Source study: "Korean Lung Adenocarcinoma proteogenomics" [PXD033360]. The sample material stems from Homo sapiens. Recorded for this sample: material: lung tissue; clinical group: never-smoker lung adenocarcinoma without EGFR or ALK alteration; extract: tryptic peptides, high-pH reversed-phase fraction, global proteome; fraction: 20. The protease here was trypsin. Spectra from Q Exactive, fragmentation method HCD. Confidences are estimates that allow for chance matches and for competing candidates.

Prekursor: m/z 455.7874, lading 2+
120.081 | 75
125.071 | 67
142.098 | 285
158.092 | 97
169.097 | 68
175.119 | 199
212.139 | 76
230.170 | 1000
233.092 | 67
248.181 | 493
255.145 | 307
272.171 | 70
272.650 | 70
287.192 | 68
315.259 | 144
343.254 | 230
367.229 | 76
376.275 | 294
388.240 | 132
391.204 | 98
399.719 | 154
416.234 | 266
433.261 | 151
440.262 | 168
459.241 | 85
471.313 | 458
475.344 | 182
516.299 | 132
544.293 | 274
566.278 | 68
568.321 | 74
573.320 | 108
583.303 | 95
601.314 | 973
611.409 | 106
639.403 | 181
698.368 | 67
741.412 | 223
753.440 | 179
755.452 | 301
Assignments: 158.092 y1-NH3 | 175.119 y1 | 230.170 cleaved tag | 255.145 y2-NH3 | 272.171 y2 | 315.259 a1 | 343.254 b1 | 568.321 y6 | 611.409 a5 | 639.403 b5
Proposed sequence: [+229.1629]-LAPGAPR
Chance of being right: 0.75
Other candidates: [+229.1629]-LAGPAPR, probability 0.05
The order of two neighbouring residues is in doubt.
Precursor neutral mass: 909.560 Da